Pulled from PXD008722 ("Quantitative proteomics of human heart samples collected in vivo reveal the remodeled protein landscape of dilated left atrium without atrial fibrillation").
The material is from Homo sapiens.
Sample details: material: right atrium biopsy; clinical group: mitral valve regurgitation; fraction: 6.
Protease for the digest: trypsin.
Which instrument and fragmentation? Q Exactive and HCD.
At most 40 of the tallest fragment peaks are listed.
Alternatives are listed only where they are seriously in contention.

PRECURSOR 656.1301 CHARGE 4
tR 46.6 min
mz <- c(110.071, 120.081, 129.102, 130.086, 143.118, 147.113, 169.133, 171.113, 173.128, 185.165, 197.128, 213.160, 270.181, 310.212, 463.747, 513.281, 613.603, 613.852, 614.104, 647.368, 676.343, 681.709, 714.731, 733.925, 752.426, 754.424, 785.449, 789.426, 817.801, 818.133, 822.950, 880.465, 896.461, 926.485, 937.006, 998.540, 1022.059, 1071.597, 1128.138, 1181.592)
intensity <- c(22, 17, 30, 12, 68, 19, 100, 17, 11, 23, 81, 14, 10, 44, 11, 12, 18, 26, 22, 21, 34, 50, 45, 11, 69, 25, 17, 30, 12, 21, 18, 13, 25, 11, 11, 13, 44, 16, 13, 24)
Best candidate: GIPVLVGLLDHPKKEVHLGAC[Carbamidomethyl]GALK, firm, 99%
Molecular formula: C119H201N33O31S
Precursor mass error: +1.0 ppm
Explained intensity: 89%
From protein: Catenin delta-1 (CTNND1, O60716)
Species: Homo sapiens
Observed mass: 2620.491 Da
Stretches of unproven order: G1-I2, G7-L8, P12-E15, G19-L24
Peak identities: imm(H) (110.071) | y(1)-H2O (129.102) | y(1)-NH3 (130.086) | a(2) (143.118) | y(1) (147.113) | internal PV-CO (169.133) | b(2) (171.113) | internal VL-CO (185.165) | internal PV (197.128) | internal VL (213.160) | internal LVG (270.181) | internal IPV (310.212) | y(9)^2+ (463.747) | y(10)^2+ (513.281) | y(23)^4+ (613.603) | y(23)^4+ isotope (613.852) | y(23)^4+ 2nd isotope (614.104) | y(7) (676.343) | y(19)^3+ (681.709) | y(20)^3+ (714.731) | y(21)^3+ (752.426) | y(14)^2+ (754.424) | y(22)^3+ (785.449) | y(8) (789.426) | y(23)^3+ (817.801) | y(23)^3+ isotope (818.133) | y(15)^2+ (822.950) | y(16)^2+ (880.465) | y(9) (926.485) | y(17)^2+ (937.006) | y(19)^2+ (1022.059) | y(20)^2+ (1071.597) | y(21)^2+ (1128.138)